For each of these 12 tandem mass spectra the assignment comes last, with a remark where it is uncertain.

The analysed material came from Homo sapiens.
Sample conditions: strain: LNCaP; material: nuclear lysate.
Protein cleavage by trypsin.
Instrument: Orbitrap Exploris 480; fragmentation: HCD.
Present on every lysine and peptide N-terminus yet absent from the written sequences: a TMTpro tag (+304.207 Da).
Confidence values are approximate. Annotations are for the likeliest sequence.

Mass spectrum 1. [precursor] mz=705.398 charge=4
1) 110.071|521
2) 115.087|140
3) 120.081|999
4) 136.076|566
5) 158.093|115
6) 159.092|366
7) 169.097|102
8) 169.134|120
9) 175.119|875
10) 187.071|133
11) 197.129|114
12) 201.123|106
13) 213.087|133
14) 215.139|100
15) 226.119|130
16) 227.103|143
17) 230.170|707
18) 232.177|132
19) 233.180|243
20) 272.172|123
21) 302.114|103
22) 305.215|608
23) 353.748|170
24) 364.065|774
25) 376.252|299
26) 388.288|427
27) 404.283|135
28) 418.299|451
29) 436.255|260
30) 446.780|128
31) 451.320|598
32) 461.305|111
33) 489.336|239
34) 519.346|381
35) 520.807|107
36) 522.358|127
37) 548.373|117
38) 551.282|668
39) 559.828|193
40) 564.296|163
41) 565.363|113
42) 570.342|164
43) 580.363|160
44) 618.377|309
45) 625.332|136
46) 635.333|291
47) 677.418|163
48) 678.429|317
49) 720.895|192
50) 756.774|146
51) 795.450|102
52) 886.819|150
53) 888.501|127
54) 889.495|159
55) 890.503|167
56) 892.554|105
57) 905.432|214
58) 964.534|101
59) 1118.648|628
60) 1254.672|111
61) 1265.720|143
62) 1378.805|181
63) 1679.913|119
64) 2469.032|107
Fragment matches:
175.119: y1
353.748: y3^2+
892.554: y5
446.780: y5^2+
1118.648: y7
559.828: y7^2+
1265.720: y8
1378.805: y9
1679.913: y11
756.774: y14^3+
436.255: b1
551.282: b2
520.807: b4^2+
570.342: b5^2+
720.895: b7^2+
158.093: y1-NH3
120.081: imm. F
159.092: imm. W
305.215: whole tag
Putative IDs:
#1 MN(deam)GKVWDLFPEADKVR, probability 99%
Explained intensity: 38%
Observed mass: 2817.563 Da

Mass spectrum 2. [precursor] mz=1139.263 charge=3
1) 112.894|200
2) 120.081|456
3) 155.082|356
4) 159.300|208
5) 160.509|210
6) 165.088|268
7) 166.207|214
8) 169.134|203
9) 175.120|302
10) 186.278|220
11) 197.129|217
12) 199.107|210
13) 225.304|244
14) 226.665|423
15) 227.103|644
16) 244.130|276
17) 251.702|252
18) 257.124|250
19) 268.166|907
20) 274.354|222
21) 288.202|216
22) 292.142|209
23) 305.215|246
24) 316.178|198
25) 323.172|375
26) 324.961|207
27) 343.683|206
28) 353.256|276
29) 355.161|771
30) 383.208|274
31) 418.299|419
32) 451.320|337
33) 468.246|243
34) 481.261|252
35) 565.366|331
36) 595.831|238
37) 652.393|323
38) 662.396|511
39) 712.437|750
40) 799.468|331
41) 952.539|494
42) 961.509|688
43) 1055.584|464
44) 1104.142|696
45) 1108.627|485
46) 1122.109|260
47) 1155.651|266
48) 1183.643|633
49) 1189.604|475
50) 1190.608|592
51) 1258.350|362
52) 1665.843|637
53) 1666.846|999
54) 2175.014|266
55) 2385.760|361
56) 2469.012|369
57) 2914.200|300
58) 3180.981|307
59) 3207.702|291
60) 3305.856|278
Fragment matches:
175.120: y1
288.202: y2
662.396: y5
961.509: y8
481.261: y8^2+
1189.604: y10
1665.843: y16
418.299: b1
565.366: b2
712.437: b3
799.468: b4
1055.584: b6
1183.643: b7
1155.651: a7
323.172: int PGPA
355.161: int QPE
468.246: int PEQL
120.081: imm. F
305.215: whole tag
1190.608: y10 isotope
1666.846: y16 isotope
Putative IDs:
#1 LFFSQQQPEQLVPGPGPAPMPSDFQVLR via the M+1 peak, probability 85%
#2 LFFSQQQPEQ(deam)LVPGPGPAPMPSDFQVLR, probability 5%
Explained intensity: 45%
Organism: Homo sapiens
Observed mass: 3414.767 Da (M+1 peak)

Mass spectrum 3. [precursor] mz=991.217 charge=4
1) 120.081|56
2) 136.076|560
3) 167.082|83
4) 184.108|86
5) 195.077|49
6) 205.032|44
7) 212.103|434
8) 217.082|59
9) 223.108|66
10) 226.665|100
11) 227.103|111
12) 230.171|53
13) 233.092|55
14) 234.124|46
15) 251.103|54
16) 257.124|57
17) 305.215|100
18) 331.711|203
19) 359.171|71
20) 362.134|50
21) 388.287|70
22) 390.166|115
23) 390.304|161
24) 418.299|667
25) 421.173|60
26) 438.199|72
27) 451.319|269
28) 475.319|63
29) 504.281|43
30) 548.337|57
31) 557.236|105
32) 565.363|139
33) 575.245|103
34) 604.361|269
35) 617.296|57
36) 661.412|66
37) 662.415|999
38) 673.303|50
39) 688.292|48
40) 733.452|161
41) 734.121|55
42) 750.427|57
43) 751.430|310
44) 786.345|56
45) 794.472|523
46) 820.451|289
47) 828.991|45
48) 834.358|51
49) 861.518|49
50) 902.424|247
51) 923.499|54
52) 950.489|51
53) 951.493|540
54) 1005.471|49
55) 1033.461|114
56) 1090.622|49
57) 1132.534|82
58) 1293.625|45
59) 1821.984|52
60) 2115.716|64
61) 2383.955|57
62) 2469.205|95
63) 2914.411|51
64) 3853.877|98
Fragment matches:
451.319: y1
565.363: y2
662.415: y3
331.711: y3^2+
733.452: y4
861.518: y5
1090.622: y7
418.299: b1
475.319: b2
604.361: b3
751.430: b4
902.424: b5
1033.461: b6
1132.534: b7
548.337: y2-NH3
390.304: a1
1005.471: a6
184.108: int PN-CO
212.103: int PN
217.082: int SE
223.108: int YS-CO
227.103: int EP
233.092: int YS-H2O
251.103: int YS
257.124: int QQ
359.171: int PNF
390.166: int PEY
438.199: int EPNP
575.245: int PNFSE
688.292: int PNPEYS
120.081: imm. F
136.076: imm. Y
305.215: whole tag
Putative IDs:
#1 IGEFC(triox)MVYSEVPNFSEPNPEYSTQQAPNK, probability 40%
#2 other, probability 60%
Observed mass: 3960.839 Da

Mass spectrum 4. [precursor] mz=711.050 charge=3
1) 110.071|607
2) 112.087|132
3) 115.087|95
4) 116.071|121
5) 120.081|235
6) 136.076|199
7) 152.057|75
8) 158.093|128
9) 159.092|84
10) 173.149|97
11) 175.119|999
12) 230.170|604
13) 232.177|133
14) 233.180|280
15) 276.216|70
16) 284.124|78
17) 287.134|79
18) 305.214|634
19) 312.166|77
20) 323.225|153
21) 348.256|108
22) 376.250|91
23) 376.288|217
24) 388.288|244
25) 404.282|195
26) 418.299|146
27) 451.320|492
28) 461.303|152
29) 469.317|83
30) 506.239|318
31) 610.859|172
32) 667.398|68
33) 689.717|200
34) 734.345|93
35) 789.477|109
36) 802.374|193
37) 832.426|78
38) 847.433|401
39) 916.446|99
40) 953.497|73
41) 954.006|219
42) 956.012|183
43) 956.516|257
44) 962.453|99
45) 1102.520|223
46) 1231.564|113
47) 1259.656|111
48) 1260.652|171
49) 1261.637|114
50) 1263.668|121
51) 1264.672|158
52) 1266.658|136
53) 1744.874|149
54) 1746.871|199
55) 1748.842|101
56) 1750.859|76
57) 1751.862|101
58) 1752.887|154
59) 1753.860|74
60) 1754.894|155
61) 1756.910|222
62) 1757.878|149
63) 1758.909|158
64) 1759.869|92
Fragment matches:
175.119: y1
506.239: y4
734.345: y6
847.433: y7
962.453: y8
404.282: b1
158.093: y1-NH3
287.134: y2-NH3
1102.520: y10-CH4SO
1231.564: y11-CH4SO
376.288: a1
689.717: precursor-CH4SO^3+
112.087: imm. R-NH3
305.214: whole tag
Putative IDs:
#1 VKEGM(ox)N(deam)IVEAMER, probability 98%
Explained intensity: 32%
Organism: Homo sapiens
Observed mass: 2130.128 Da

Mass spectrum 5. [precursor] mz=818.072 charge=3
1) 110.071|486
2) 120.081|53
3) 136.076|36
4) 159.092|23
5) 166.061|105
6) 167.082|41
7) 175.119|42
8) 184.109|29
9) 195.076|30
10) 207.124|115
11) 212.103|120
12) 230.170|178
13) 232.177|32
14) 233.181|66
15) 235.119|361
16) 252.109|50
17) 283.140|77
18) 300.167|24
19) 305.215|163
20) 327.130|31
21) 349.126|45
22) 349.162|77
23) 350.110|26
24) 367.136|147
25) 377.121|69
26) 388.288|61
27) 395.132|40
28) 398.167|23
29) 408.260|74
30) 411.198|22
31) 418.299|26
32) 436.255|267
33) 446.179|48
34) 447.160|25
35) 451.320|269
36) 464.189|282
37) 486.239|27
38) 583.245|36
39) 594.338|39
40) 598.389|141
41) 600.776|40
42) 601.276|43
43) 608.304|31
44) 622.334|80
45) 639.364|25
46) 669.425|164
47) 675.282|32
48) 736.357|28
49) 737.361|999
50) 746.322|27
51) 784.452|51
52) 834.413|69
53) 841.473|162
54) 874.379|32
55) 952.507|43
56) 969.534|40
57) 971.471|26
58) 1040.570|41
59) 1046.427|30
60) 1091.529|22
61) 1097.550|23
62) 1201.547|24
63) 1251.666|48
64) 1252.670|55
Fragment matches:
451.320: y1
598.389: y2
669.425: y3
784.452: y4
841.473: y5
969.534: y6
1040.570: y7
1251.666: y9
436.255: b1
622.334: b2
737.361: b3
834.413: b4
971.471: b5
486.239: b5^2+
600.776: b7^2+
952.507: y6-NH3
408.260: a1
594.338: a2
184.109: int PN-CO
207.124: int PH-CO
212.103: int PN
235.119: int PH
252.109: int HN
283.140: int PNA
327.130: int NDP
349.162: int PHN
367.136: int HND
398.167: int DPNA
411.198: int PNAQ
464.189: int DPHN
583.245: int PNAQGD
675.282: int PHNDPN
110.071: imm. H
120.081: imm. F
159.092: imm. W
305.215: whole tag
601.276: b7^2+ isotope
1252.670: y9 isotope
Putative IDs:
#1 MWDPHNDPNAQGDAFK via the M+1 peak, probability 85%
#2 other, probability 15%
Explained intensity: 81%
Organism: Homo sapiens
Observed mass: 2451.194 Da (M+1 peak)

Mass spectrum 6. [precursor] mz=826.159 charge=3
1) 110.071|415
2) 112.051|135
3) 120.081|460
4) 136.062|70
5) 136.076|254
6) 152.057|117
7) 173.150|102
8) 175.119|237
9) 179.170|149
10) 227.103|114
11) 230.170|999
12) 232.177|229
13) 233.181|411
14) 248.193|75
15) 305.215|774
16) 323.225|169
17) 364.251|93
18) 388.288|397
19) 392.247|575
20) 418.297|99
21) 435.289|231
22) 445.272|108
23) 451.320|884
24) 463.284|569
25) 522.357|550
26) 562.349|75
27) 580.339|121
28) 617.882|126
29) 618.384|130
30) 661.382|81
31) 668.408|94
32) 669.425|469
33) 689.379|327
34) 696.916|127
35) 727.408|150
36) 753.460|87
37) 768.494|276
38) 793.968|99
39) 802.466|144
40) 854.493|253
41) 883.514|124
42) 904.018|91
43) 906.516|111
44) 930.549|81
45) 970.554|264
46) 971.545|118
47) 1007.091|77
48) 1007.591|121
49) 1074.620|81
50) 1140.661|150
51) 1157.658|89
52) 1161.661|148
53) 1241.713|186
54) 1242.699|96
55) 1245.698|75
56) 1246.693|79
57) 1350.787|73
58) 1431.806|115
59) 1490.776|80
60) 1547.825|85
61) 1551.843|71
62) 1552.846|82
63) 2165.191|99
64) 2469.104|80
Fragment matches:
451.320: y1
522.357: y2
669.425: y3
768.494: y4
883.514: y5
970.554: y6
1140.661: y8
1241.713: y9
1007.091: y13^2+
392.247: b1
463.284: b2
689.379: b4
802.466: b5
617.882: b6^2+
668.408: b7^2+
696.916: b8^2+
753.460: b9^2+
854.493: b11^2+
904.018: b12^2+
445.272: b2-H2O
364.251: a1
435.289: a2
661.382: a4
227.103: int PE
120.081: imm. F
305.215: whole tag
618.384: b6^2+ isotope
1007.591: y13^2+ isotope
Putative IDs:
#1 SAPELKTGISDVFAK via the M+1 peak, probability 99%
Explained intensity: 56%
Organism: Homo sapiens
Observed mass: 2475.455 Da (M+1 peak)

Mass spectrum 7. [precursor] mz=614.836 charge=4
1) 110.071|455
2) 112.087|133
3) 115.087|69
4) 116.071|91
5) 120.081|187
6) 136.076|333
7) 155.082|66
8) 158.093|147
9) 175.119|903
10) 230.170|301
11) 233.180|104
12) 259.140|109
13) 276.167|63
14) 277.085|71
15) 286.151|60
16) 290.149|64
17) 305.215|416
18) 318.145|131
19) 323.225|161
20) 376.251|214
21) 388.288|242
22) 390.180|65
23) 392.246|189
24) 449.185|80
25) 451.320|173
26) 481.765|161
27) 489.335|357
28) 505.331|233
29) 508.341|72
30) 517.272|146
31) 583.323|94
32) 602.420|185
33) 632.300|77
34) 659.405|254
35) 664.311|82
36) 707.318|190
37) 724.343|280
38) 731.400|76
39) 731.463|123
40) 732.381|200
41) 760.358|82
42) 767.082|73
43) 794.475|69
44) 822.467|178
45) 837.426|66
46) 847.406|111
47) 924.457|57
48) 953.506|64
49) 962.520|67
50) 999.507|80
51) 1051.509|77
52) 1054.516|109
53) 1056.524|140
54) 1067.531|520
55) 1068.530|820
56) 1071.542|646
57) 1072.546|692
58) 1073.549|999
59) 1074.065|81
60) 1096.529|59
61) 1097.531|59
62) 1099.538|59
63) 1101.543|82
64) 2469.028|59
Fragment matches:
175.119: y1
290.149: y2
517.272: y4
259.140: y4^2+
632.300: y5
760.358: y6
376.251: b1
489.335: b2
602.420: b3
731.463: b4
158.093: y1-NH3
112.087: imm. R-NH3
305.215: whole tag
Putative IDs:
#1 ALIEM(ox)EKQQQDQVDR via the M+1 peak, probability 98%
Explained intensity: 23%
Organism: Homo sapiens
Observed mass: 2455.315 Da (M+1 peak)

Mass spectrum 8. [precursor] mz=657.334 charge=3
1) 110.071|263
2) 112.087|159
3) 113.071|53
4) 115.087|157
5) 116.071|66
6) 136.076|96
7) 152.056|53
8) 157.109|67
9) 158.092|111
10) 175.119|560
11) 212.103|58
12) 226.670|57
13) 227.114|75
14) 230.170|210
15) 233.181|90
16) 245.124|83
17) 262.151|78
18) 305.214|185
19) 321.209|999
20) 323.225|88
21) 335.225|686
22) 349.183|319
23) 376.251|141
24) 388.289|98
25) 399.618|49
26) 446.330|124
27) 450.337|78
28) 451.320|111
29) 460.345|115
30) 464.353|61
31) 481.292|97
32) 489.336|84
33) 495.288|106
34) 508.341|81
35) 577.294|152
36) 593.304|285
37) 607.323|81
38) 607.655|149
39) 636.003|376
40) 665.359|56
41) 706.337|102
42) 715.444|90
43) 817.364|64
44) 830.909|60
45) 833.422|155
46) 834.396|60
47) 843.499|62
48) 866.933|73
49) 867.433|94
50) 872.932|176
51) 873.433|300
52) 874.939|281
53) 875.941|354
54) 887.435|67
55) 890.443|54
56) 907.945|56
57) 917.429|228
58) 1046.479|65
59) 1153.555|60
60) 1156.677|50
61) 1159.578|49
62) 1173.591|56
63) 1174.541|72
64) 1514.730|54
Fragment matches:
175.119: y1
262.151: y2
349.183: y3
577.294: y5
706.337: y6
834.396: y7
376.251: b1
489.336: b2
495.288: b6^2+
157.109: y1-H2O
158.092: y1-NH3
245.124: y2-NH3
817.364: y7-NH3
917.429: y8-CH4SO
1046.479: y9-CH4SO
1174.541: y10-CH4SO
715.444: b4-NH3
843.499: b5-NH3
636.003: precursor-CH4SO^3+
112.087: imm. R-NH3
305.214: whole tag
Putative IDs:
#1 ALSRQEM(ox)QEVQ(deam)SSR, probability 98%
Explained intensity: 34%
Organism: Homo sapiens
Observed mass: 1968.980 Da

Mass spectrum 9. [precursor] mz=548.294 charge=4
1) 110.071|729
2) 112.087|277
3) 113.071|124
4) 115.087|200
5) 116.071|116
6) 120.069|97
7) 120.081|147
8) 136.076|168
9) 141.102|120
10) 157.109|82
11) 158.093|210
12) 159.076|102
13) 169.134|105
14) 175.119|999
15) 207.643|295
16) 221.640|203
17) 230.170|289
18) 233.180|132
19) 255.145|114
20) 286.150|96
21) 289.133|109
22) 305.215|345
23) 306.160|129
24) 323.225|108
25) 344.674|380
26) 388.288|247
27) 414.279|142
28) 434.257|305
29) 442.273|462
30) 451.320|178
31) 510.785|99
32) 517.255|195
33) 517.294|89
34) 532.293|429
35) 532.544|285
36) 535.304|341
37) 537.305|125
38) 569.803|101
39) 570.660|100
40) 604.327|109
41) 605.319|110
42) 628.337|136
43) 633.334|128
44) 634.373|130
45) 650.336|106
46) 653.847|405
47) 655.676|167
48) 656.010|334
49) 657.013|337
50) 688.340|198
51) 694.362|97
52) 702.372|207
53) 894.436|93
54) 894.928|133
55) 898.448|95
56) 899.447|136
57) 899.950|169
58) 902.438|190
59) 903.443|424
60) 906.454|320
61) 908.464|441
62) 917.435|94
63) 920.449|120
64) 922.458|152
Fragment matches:
175.119: y1
569.803: y10^2+
605.319: y11^2+
653.847: y12^2+
702.372: y13^2+
442.273: b1
221.640: b1^2+
688.340: b3
344.674: b3^2+
157.109: y1-H2O
158.093: y1-NH3
255.145: y2-NH3
906.454: b14-H2O^2+
414.279: a1
110.071: imm. H
112.087: imm. R-NH3
305.215: whole tag
Putative IDs:
#1 HMDPPPAPVQDRSPSPR via the M+2 peak, probability 80%
#2 other, probability 20%
Observed mass: 2189.147 Da (M+2 peak)

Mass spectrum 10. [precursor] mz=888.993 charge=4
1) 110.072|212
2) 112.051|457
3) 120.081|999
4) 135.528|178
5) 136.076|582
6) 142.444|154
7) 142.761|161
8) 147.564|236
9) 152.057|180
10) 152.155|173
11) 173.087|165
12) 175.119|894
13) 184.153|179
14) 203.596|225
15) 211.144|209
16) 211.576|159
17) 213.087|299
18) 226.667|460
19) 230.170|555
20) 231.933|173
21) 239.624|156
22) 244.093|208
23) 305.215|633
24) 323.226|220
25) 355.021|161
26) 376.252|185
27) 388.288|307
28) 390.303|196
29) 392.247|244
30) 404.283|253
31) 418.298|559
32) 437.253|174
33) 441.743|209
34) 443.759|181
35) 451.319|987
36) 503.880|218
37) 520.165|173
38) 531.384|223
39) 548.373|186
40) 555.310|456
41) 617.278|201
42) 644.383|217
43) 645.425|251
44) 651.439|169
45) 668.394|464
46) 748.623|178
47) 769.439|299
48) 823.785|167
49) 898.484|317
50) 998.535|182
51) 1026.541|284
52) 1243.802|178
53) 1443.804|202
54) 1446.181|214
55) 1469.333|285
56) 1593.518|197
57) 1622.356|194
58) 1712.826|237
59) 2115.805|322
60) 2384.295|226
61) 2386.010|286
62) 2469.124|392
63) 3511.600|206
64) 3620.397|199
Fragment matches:
175.119: y1
644.383: y5
443.759: y7^2+
392.247: b1
555.310: b2
668.394: b3
769.439: b4
898.484: b5
1026.541: b6
998.535: y8-NH3
136.076: imm. Y
305.215: whole tag
Putative IDs:
#1 SYLTEQVNQDLPKEVLAELEALERR via the M+1 peak, probability 75%
#2 SYLTEQVN(deam)QDLPKEVLAELEALERR, probability 15%
#3 other, probability 10%
Organism: Homo sapiens
Observed mass: 3551.943 Da (M+1 peak)

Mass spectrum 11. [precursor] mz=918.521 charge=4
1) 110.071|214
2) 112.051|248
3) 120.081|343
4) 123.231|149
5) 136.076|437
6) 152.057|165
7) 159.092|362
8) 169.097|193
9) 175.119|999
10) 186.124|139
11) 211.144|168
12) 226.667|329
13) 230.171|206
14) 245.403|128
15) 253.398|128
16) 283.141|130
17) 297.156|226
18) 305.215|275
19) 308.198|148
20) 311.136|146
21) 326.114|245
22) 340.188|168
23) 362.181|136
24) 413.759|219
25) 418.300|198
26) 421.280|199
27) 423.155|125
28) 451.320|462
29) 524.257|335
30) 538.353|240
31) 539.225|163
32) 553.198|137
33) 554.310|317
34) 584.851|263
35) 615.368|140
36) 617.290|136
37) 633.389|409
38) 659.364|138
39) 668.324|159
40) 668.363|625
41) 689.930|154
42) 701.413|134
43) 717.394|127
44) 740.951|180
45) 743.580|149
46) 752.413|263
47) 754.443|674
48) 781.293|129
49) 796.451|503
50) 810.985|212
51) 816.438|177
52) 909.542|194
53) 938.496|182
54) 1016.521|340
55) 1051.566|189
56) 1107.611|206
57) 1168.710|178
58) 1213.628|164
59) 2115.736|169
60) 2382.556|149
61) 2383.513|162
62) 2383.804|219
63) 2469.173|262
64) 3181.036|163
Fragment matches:
451.320: y1
538.353: y2
701.413: y3
1016.521: y6
413.759: b5^2+
1168.710: b8
584.851: b8^2+
689.930: b10^2+
754.443: b11^2+
810.985: b12^2+
308.198: int PPI
340.188: int PIE
421.280: int PPII
110.071: imm. H
136.076: imm. Y
305.215: whole tag
Putative IDs:
#1 ALSHILQTPIEIIQADSPPIIVGEEYSK via the M+1 peak, probability 85%
#2 other, probability 15%
Explained intensity: 28%
Organism: Homo sapiens
Observed mass: 3670.055 Da (M+1 peak)

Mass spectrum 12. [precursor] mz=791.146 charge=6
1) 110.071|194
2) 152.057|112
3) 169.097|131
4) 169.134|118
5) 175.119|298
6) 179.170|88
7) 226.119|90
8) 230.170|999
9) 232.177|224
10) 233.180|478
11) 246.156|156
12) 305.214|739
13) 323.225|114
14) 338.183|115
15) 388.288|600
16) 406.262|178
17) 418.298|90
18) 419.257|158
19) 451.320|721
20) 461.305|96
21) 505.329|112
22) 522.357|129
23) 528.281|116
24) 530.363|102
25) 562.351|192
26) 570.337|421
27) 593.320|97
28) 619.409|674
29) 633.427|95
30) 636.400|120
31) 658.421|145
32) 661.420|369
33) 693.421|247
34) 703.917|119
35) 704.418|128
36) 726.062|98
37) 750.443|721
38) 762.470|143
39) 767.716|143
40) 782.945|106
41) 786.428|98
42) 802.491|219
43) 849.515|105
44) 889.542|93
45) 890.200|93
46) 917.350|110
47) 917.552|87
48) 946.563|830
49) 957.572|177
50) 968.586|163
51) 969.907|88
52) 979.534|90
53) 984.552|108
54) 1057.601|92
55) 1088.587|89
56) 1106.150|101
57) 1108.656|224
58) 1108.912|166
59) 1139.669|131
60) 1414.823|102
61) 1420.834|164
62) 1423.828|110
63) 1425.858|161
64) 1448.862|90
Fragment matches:
451.320: y1
636.400: y3
693.421: y4
750.443: y5
849.515: y6
946.563: y7
802.491: y10^2+
957.572: y14^2+
419.257: b1
593.320: b3
1139.669: b5
570.337: b5^2+
703.917: b8^2+
562.351: y2-NH3
1057.601: y8-NH3
658.421: int PKQ
305.214: whole tag
704.418: b8^2+ isotope
Putative IDs:
#1 NSSNKPAVTTKSPAVKPAAAPKQPVGGGQK via the M+1 peak, probability 90%
Explained intensity: 39%
Organism: Homo sapiens
Observed mass: 4740.832 Da (M+1 peak)